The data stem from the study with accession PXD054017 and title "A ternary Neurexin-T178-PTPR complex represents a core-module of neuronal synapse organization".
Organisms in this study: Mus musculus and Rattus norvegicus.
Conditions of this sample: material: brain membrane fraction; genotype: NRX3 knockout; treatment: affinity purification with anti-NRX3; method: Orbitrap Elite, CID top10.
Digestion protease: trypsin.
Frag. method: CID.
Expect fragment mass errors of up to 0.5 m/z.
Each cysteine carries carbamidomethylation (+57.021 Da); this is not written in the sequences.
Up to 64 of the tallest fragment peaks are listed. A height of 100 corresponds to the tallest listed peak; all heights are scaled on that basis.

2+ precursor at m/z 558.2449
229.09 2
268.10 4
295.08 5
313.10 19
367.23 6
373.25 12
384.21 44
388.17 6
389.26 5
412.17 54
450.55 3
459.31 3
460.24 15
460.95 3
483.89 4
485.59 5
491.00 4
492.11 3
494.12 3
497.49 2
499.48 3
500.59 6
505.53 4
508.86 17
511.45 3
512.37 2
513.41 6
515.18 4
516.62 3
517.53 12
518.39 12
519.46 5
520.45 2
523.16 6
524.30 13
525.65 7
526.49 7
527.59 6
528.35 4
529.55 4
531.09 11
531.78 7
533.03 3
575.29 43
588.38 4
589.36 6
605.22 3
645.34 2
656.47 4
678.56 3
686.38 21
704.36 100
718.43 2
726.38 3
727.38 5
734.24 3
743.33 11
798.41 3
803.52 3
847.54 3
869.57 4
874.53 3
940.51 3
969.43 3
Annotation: y_3 373.25; y_4 460.24; y_5 575.29; y_6 704.36; b_3 313.10; b_4 412.17; b_7 743.33; b_9 969.43; y_6-H2O 686.38; b_3-H2O 295.08; b_5-H2O 523.16; b_5-NH3 524.30; b_7-NH3 726.38; a_4 384.21
Best match: (pyro)-QSNVEDSPEK
Posterior probability: 0.99
Error: -2.3 ppm
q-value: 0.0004
Neutral mass: 1114.475 Da
Order taken from the database: Q1-N3, P8-E9